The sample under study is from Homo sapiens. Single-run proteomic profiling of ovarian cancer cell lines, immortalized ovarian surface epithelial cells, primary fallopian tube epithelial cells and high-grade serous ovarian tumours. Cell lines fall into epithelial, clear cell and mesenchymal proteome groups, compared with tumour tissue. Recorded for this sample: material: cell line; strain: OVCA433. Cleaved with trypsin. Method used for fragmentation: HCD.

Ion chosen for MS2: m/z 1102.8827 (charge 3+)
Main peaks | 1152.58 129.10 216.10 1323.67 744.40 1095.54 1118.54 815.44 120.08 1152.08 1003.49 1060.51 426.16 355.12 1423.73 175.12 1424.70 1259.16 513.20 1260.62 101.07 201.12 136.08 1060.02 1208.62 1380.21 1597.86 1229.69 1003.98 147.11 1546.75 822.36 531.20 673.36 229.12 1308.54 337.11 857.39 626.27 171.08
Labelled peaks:
| m/z | ion |
|---|---|
| 147.11 | y1 |
| 822.36 | y7 |
| 1308.54 | y11 |
| 1003.49 | y18^2+ |
| 1060.02 | y19^2+ |
| 1095.54 | y20^2+ |
| 1152.08 | y21^2+ |
| 1208.62 | y22^2+ |
| 1259.16 | y23^2+ |
| 1323.67 | y24^2+ |
| 1380.21 | y25^2+ |
| 1423.73 | y26^2+ |
| 216.10 | b2 |
| 129.10 | y1-H2O |
| 531.20 | b6-NH3 |
| 101.07 | a1 |
| 1152.58 | y21^2+ isotope |
Ranked matches:
1) QSSSASLETLLALLQAEGAKIEEDTENMAEK (confidence 90%)
Modifications: none | Monoisotopic mass: 3305.6184 Da | Mass error: +2.4 ppm | Bonds covered: 13 of 30 | From protein: Vacuolar protein sorting-associated protein 37B (VPS37B, Q9H9H4) | Species: Homo sapiens | Order not fixed by the main ion series: Q1-S2, S3-A5, L14-K20, I21-D24, T25-E30